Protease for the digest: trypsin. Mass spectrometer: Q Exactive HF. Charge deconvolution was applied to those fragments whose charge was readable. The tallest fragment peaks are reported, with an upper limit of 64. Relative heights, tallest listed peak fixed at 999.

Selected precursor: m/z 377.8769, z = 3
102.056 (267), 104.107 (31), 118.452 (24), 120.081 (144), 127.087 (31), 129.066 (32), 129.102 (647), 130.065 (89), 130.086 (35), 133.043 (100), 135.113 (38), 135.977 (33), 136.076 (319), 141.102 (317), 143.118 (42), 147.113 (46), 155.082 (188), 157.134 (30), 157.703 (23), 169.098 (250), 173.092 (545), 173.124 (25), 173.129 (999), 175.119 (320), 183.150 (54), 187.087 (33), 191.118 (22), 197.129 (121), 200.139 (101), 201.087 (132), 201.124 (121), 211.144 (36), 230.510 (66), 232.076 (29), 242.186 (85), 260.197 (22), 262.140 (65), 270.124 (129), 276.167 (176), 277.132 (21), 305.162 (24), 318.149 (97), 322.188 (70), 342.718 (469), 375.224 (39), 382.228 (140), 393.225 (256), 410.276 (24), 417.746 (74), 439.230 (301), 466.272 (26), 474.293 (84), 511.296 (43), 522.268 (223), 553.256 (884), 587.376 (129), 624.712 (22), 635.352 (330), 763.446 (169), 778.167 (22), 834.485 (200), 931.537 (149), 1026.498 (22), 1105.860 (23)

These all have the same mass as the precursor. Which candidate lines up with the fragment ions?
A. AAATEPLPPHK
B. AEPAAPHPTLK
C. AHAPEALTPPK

B. For the b and y ions, the match counts are 2 for A, 9 for B and 1 for C.

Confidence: high, 99%
Matched peaks: y_1 147.113; y_2 260.197; y_7 763.446; y_7^2+ 382.228; y_8 834.485; y_8^2+ 417.746; y_9 931.537; y_9^2+ 466.272; b_2 201.087; y_1-H2O 129.102; y_1-NH3 130.086; y_2-H2O 242.186; a_2 173.092; imm. E 102.056